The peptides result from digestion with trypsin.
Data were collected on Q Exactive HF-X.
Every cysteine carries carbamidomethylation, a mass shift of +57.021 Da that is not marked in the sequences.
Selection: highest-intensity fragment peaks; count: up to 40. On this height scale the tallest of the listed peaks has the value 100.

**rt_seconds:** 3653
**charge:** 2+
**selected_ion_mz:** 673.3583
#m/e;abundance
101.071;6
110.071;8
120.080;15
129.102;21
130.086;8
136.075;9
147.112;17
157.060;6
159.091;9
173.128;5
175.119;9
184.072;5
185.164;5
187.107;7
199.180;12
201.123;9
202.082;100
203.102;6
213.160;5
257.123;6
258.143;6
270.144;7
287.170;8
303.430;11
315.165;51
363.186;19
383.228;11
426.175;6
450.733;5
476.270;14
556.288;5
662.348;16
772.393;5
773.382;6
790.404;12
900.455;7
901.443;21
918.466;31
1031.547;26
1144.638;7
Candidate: SNLIQQWLSEK 99%
Modifications: none
Formula: C60H96N16O19
Error: -1.3 ppm
Intensity explained: 78%
Bond coverage: 8 of 10
Fragment annotation:
mz,ion
147.112,y1
363.186,y3
476.270,y4
662.348,y5
790.404,y6
918.466,y7
1031.547,y8
1144.638,y9
202.082,b2
315.165,b3
129.102,y1-18
130.086,y1-17
258.143,y2-18
772.393,y6-18
773.382,y6-17
900.455,y7-18
901.443,y7-17
450.733,y7-18^2
184.072,b2-18
287.170,a3
173.128,int LS-28
201.123,int LS
257.123,int QQ
556.288,int IQQW
101.071,imm(Q)
159.091,imm(W)